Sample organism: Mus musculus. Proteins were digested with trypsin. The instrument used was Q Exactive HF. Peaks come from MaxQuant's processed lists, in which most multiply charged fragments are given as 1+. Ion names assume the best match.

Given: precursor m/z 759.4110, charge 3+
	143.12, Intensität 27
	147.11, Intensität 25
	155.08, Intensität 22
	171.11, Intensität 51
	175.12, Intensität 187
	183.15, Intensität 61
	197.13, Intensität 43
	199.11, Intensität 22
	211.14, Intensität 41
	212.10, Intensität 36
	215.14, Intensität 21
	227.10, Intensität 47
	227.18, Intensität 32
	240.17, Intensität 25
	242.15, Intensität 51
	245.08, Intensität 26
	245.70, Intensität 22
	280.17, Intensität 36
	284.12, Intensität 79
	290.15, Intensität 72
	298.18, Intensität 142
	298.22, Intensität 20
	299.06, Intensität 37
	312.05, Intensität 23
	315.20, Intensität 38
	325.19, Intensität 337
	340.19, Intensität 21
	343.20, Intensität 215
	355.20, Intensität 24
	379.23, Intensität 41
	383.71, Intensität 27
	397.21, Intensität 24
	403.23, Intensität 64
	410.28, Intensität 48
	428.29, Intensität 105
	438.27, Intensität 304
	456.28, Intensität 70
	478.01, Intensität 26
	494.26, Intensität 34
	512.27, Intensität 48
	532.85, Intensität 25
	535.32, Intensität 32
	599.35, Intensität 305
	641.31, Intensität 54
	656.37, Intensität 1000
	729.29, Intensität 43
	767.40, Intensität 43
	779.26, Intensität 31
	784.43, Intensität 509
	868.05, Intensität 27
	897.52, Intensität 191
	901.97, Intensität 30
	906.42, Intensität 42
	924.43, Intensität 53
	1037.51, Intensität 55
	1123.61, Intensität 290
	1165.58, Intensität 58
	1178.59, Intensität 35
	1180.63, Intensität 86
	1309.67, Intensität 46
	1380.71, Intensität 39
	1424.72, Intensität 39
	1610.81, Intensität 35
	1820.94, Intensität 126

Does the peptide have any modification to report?
No, nothing to report.

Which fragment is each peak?
- y6, 656.37
- y7, 784.43
- b4-H2O, 325.19
- y5, 599.35
- b5-H2O, 438.27
- y10, 1123.61
- b4, 343.20
- y8, 897.52
- y1, 175.12
- int PLS, 298.18
- y17, 1820.94
- a5, 428.29
- y11, 1180.63
- int EGP, 284.12
- y2, 290.15
- b5, 456.28
- y3, 403.23
- int IP-CO, 183.15
- int PLSVDE, 641.31
- b3, 242.15
- b2, 171.11
- int PLSVD, 512.27
- int PE, 227.10
- y12, 1309.67
- int PV, 197.13
- y7-NH3, 767.40
- int IP, 211.14
- a4, 315.20
- int PLS-H2O, 280.17
- y15, 1610.81
- b6-H2O, 535.32
- y17-H2O++, 901.97
- y7-H2O++, 383.71
- a2, 143.12
- int DE, 245.08
- int GPEL, 397.21
- int GP, 155.08
- int PE-CO, 199.11
- int TI, 215.14
- int PEL, 340.19

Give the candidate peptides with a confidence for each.
LGATIPLSVDEGPELQGPVIDR
P(correct): 0.99

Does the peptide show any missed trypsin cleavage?
No site was missed.

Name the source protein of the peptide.
DNA-directed RNA polymerase I subunit RPA12 (Polr1h, Q791N7), residues 61 to 82.

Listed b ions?
b2, b3, b4 and b5.

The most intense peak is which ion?
That's y6 at m/z 656.37, in other words the last 6 residues (GPVIDR), charge 1+.